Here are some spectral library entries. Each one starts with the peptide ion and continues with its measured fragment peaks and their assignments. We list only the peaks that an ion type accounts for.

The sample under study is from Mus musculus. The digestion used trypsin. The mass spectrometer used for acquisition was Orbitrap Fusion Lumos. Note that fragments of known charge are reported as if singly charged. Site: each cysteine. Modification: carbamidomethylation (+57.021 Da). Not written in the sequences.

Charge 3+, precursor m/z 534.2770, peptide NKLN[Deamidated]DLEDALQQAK
773.414; 1.000 <y7>
587.351; 0.669 <y5>
586.282; 0.563 <b5>
474.266; 0.445 <y4>
699.366; 0.440 <b6>
943.435; 0.426 <b8>
658.387; 0.371 <y6>
1014.471; 0.307 <b9>
902.457; 0.234 <y8>
457.239; 0.192 <y4-NH3>
828.408; 0.184 <b7>
346.208; 0.147 <y3>
356.228; 0.134 <b3>
884.444; 0.123 <y8-H2O>
456.256; 0.099 <y4-H2O>
243.145; 0.098 <b2>
147.113; 0.076 <y1>
226.118; 0.075 <b2-NH3>
129.102; 0.075 <y1-H2O>
218.150; 0.063 <y2>
1358.678; 0.062 <y12>
756.391; 0.058 <y7-NH3>
473.188; 0.049 <internal-N[Deamidated]DLE>
925.419; 0.049 <b8-H2O>
344.144; 0.045 <internal-LN[Deamidated]D>
1127.556; 0.045 <b10>
329.182; 0.044 <y3-NH3>
570.322; 0.042 <y5-NH3>
338.218; 0.041 <b3-H2O>
328.197; 0.040 <y3-H2O>
187.071; 0.038 <internal-DA>
682.341; 0.036 <b6-NH3>
681.357; 0.035 <b6-H2O>
Match confidence: highly likely, 95%